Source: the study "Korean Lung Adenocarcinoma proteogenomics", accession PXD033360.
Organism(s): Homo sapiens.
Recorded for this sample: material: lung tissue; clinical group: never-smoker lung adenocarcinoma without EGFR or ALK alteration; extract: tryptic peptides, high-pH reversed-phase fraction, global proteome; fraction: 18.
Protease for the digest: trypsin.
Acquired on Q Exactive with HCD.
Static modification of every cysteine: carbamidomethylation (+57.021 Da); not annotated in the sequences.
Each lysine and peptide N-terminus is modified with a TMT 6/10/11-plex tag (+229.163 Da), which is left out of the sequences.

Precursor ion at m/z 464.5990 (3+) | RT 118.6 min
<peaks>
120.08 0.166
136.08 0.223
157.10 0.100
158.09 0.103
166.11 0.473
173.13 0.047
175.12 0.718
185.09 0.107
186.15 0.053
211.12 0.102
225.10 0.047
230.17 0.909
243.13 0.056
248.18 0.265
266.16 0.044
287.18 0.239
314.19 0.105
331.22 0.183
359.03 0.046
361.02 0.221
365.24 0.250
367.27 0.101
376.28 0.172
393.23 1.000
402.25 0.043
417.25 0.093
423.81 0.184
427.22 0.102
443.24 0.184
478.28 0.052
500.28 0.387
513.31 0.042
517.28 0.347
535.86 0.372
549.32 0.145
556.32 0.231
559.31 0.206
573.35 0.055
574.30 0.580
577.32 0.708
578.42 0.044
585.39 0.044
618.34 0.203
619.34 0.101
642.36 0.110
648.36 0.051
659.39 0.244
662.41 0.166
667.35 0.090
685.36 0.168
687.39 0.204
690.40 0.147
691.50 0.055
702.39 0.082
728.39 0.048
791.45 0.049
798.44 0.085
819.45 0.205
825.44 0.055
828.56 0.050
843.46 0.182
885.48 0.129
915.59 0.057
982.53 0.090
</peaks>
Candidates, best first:
1) YPSLELERR - 99%
Calculated mass: 1390.7772 Da; Intensity explained: 63%; Bond coverage: 6 of 8; Species: Homo sapiens
Matched peaks:
imm. Y 136.08
internal-PS-CO 157.10
y1-NH3 158.09
y2 2+ 166.11
y1 175.12
internal-PS 185.09
whole tag 230.17
internal-LE 243.13
y4 2+ 287.18
y2-NH3 314.19
y2 331.22
a1 365.24
b1 393.23
internal-PSLE 427.22
y3-NH3 443.24
y8 2+ 500.28
a3 549.32
y4-NH3 556.32
b3-H2O 559.31
y4 573.35
b3 577.32
a4 662.41
y5-NH3 685.36
b4 690.40
y5 702.39
a5 791.45
y6-NH3 798.44
b5 819.45
y7-NH3 885.48
y8-NH3 982.53